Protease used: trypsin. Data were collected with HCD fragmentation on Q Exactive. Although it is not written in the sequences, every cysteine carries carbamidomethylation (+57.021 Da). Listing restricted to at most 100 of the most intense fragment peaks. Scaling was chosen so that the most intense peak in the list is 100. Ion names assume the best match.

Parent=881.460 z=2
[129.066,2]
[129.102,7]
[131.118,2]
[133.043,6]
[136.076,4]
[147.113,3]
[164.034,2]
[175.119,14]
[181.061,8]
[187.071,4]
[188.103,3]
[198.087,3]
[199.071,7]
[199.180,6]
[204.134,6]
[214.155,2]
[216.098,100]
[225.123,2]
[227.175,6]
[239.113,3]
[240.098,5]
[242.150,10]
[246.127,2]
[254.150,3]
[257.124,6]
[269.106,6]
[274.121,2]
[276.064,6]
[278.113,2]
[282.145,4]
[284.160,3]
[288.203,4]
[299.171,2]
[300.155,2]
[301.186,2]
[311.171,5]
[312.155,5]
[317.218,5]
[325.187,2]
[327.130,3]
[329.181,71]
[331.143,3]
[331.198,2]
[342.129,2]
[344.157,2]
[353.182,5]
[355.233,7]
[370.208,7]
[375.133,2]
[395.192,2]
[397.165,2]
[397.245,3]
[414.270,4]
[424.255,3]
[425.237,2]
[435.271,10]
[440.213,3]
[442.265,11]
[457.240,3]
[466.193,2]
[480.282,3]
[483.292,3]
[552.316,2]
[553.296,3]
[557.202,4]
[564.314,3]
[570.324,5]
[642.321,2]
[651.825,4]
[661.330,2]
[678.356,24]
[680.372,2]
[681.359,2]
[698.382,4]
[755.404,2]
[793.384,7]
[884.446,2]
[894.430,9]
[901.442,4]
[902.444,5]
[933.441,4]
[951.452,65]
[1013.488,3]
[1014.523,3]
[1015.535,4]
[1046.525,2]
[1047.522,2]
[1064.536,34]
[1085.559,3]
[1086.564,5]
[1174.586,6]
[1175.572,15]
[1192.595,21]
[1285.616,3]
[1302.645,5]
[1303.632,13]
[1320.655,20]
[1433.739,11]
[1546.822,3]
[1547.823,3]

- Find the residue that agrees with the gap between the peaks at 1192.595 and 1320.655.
  A residue mass of 128.059, that of glutamine (Q), matches the observed gap of 128.060.

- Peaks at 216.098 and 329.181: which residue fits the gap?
  The difference is 113.083, which corresponds to leucine or isoleucine (L/I), residue mass 113.084.

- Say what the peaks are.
  y1+	175.119
a2+	188.103
b2-H2O+	198.087
b2-NH3+	199.071
int(LL-CO)	199.180
int(QL-CO)	214.155
b2+	216.098
int(LL)	227.175
int(QL)	242.150
int(QQ)	257.124
y2+	288.203
int(QLG)	299.171
a3+	301.186
b3-H2O+	311.171
b3-NH3+	312.155
b3+	329.181
int(QLL)	355.233
int(LQQ)	370.208
a4+	414.270
b4-H2O+	424.255
b4-NH3+	425.237
y3+	435.271
b4+	442.265
int(QLLQ)	483.292
b5-H2O+	552.316
b5-NH3+	553.296
y4+	564.314
b5+	570.324
y11-H2O++	651.825
y5-NH3+	661.330
y5+	678.356
b6-H2O+	680.372
b6-NH3+	681.359
b6+	698.382
y6+	793.384
y7+	894.430
y8-H2O+	933.441
y8+	951.452
y9-H2O+	1046.525
y9-H2O+ 13C	1047.522
y9+	1064.536
y10-H2O+	1174.586
y10-NH3+	1175.572
y10+	1192.595
y11-H2O+	1302.645
y11-NH3+	1303.632
y11+	1320.655
y12+	1433.739
y13+	1546.822
y13+ 13C	1547.823

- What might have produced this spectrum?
  SQLLQQLGTDNEFIR, confident
Looks chimeric with: EGLCDVALGNSYYLGK (2+, m/z 879.92): y1+ 147.113, b2+ 187.071, y2+ 204.134, b3+ 300.155, y3+ 317.218, y4+ 480.282, y8+ 901.442, y9+ 1014.523, y10+ 1085.559